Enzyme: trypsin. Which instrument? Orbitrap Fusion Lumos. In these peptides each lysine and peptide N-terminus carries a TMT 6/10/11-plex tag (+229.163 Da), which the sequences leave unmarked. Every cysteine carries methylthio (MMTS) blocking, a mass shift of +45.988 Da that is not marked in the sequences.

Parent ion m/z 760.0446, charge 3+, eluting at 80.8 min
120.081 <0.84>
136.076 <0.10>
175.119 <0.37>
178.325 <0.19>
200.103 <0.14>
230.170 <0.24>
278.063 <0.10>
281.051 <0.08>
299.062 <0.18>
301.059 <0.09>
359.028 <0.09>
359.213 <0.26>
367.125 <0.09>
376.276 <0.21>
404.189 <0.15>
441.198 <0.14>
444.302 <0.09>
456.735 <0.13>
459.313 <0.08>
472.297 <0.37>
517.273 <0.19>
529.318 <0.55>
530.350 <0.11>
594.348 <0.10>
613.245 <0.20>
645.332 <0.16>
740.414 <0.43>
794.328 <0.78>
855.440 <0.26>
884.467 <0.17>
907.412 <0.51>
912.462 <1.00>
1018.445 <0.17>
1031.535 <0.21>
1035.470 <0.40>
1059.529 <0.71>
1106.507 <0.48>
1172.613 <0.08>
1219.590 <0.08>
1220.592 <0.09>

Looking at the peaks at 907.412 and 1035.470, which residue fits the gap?
The residue mass of glutamine (Q) is 128.059, which matches the gap of 128.058.

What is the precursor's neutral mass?
2277.112 Da, from (m/z − 1.00728) × 3.

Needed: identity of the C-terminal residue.
Arginine [R].

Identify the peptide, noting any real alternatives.
EIGPNDGFLAQLCQLNDR (0.99)

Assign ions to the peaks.
Imm-F 120.081, y1 175.119, internal-AQ 200.103, tag ion 230.170, internal-CQ 278.063, b1 359.213, y3 404.189, a2 444.302, b2 472.297, y4 517.273, b3 529.318, y5 645.332, b5 740.414, y6 794.328, b6 855.440, a7 884.467, y7 907.412, b7 912.462, y8-NH3 1018.445, a8 1031.535, y8 1035.470, b8 1059.529, y9 1106.507, b9 1172.613, y10 1219.590, y10 isotope 1220.592

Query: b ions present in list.
b1, b2, b3, b5, b6, b7, b8 and b9.

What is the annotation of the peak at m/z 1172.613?
mz=1172.613; ion=b9; description=the first 9 residues (EIGPNDGFL), charge 1+

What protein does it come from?
Dual specificity protein phosphatase 3 (Dusp3, Q9D7X3), residues 159 to 176.

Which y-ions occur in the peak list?
y1, y3, y4, y5, y6, y7, y8, y9 and y10.